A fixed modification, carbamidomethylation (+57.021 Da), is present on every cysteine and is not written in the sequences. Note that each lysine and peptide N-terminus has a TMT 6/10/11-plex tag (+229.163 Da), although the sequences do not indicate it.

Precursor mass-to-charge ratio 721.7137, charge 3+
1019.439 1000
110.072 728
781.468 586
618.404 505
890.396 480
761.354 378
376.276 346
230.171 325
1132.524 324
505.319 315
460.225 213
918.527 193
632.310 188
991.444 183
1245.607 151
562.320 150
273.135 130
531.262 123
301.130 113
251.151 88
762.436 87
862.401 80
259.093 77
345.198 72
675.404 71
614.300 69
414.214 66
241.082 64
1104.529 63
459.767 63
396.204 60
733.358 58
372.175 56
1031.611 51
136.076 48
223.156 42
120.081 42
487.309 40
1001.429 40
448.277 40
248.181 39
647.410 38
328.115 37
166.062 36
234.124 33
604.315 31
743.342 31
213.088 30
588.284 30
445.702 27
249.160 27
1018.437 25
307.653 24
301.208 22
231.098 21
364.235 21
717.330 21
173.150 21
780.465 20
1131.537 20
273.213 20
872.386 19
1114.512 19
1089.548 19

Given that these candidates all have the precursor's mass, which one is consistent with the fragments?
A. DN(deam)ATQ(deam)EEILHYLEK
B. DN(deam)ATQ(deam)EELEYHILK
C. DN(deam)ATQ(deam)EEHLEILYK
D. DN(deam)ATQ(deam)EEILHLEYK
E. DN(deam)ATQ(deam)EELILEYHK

DN(deam)ATQ(deam)EEILHYLEK, listed as A.

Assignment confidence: 99%
Ions assigned: 1019.439 [b7], 110.072 [imm(H)], 781.468 [y4], 618.404 [y3], 890.396 [b6], 761.354 [b5], 376.276 [y1], 230.171 [tag ion], 1132.524 [b8], 505.319 [y2], 460.225 [b2], 918.527 [y5], 632.310 [b4], 991.444 [a7], 1245.607 [b9], 273.135 [internal HY-CO], 531.262 [b3], 301.130 [internal HY], 251.151 [internal LH], 862.401 [a6], 259.093 [internal Q(deam)E], 345.198 [b1], 614.300 [b4-H2O], 414.214 [internal LHY], 241.082 [internal Q(deam)E-H2O], 1104.529 [a8], 459.767 [y5 2+], 733.358 [a5], 372.175 [internal EEI], 1031.611 [y6], 136.076 [imm(Y)], 223.156 [internal LH-CO], 487.309 [y2-H2O], 1001.429 [b7-H2O], 604.315 [a4], 743.342 [b5-H2O], 213.088 [internal TQ(deam)-H2O], 231.098 [internal TQ(deam)], 364.235 [internal ILH], 872.386 [b6-H2O], 1114.512 [b8-H2O]